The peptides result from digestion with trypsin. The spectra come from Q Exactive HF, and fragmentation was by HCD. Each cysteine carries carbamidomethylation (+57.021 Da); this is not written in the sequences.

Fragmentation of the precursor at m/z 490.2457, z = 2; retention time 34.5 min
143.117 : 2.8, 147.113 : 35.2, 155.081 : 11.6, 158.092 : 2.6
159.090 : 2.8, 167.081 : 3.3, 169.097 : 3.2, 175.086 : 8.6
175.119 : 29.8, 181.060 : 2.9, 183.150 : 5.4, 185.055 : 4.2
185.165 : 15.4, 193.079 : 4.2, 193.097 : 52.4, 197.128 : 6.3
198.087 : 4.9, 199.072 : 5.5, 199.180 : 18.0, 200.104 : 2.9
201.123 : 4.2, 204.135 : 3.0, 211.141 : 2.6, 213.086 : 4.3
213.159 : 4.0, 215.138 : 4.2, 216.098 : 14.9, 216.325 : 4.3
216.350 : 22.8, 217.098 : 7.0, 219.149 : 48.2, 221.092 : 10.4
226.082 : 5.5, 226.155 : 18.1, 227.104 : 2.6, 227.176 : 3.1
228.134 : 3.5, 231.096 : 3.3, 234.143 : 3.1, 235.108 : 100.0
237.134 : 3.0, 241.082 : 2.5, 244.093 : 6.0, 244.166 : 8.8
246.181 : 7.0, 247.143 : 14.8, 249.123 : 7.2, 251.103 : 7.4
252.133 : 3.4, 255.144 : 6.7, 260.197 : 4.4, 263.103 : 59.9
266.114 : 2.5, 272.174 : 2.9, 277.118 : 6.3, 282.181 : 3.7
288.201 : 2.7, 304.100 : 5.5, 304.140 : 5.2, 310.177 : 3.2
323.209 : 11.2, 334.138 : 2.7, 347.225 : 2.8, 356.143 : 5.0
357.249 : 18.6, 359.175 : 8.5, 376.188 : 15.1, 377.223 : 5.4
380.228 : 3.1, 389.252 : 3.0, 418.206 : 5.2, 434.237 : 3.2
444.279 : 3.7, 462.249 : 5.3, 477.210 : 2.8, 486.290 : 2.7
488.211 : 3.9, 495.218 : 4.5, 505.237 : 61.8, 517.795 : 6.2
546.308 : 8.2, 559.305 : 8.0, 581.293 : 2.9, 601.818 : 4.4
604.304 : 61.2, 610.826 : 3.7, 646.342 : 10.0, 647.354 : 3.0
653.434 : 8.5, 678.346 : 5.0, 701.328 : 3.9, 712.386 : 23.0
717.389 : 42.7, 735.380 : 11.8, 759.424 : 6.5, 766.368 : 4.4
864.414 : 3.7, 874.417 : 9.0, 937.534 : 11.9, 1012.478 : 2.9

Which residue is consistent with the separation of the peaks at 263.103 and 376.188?
Subtraction gives 113.085, which matches the residue mass of leucine or isoleucine (L/I) (113.084).

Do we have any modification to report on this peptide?
Negative.

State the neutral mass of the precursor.
Neutral mass = 2 × (m/z − 1.00728) = 978.477 Da.

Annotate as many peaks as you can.
158.09 is y1-NH3, 175.12 is y1, 235.11 is a2, 263.10 is b2, 376.19 is b3, 418.21 is y3, 488.21 is y4-NH3, 505.24 is y4, 604.30 is y5, 717.39 is y6

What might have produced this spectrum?
1. DFLVSQDR: 0.99
Another precursor seems to contribute: VFEGPPKPEEPLK (3+), giving 147.11 is y1, 247.14 is b2, 260.20 is y2, 357.25 is y3, 486.29 is y4, 712.39 is y6, 937.53 is y8